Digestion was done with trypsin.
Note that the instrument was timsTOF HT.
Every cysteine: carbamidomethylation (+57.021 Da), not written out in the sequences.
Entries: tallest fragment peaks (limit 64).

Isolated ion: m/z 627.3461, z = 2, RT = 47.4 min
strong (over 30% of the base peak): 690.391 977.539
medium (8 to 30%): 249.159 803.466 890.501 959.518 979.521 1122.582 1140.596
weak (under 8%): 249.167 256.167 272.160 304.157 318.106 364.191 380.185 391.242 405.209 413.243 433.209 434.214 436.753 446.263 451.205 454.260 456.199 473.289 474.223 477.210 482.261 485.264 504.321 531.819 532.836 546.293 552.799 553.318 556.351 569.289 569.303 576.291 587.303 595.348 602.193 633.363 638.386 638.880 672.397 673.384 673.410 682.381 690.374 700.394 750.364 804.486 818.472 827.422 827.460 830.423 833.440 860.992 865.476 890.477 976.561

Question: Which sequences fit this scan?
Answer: IYSSIGQ(deam)LIMK (confidence 0.99)

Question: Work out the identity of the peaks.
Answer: 977.54 = y9, 690.39 = y6, 1140.60 = y10, 803.47 = y7, 890.50 = y8, 249.16 = a2, 1122.58 = y10-H2O, 959.52 = b9-NH3, 546.29 = b5-H2O, 633.36 = y5, 436.75 = y8-H2O^2+, 504.32 = y4, 364.19 = b3, 433.21 = b4-H2O, 391.24 = y3, 750.36 = b7

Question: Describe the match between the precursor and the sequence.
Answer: The calculated m/z comes out at 627.3441, for an error of +3.1 ppm.

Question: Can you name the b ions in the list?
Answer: b3 and b7.

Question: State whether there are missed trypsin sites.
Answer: None.

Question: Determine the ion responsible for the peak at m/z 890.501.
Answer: The ion observed at m/z 890.501 is y8. It represents the last 8 residues (SIGQLIMK), charge 1+.